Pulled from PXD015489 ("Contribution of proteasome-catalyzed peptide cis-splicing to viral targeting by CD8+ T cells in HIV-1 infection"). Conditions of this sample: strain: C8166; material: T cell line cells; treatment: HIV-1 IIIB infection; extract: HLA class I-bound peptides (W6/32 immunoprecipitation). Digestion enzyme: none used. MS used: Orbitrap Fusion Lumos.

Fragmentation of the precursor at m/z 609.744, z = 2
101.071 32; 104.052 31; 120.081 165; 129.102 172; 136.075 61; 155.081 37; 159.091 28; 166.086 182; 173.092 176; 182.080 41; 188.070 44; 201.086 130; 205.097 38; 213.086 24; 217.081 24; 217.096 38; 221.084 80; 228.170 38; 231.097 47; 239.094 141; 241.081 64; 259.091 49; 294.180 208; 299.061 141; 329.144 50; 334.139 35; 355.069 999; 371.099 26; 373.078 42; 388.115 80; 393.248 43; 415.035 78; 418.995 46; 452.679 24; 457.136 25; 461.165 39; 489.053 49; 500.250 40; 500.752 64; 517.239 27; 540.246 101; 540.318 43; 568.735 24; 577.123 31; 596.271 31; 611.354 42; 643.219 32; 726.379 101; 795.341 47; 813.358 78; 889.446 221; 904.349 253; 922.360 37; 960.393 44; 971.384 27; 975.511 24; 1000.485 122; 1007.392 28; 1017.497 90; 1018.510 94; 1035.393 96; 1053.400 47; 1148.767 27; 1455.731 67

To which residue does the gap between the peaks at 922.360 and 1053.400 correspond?
Gap of 131.040 observed, consistent with residue mass 131.040 for methionine (M).

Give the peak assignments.
m/z 166.086: y1 +F
m/z 540.246: y4 +KDM
m/z 813.358: y6 +SW
m/z 960.393: y7 +M(+15.99)
m/z 259.091: b2 +EE
m/z 922.360: b7
m/z 1053.400: b8 +M
m/z 795.341: y6-H2O
m/z 241.081: b2-H2O
m/z 388.115: b3-H2O
m/z 904.349: b7-H2O
m/z 452.679: b7-H2O++
m/z 1035.393: b8-H2O
m/z 231.097: a2
m/z 517.239: internal SWKD
m/z 104.052: immonium M
m/z 120.081: immonium F
m/z 159.091: immonium W

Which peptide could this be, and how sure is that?
EEM(+15.99)SWKDMF
How sure: very high
Also possible: none
Likely interfering peptide: AEQYDAFVKF, 2+, precursor 609.30. Ions: b2 201.086, y2 294.180, b3 329.144, y3 393.248, y4 540.318, y5 611.354, y6 726.379, y7 889.446, y8 1017.497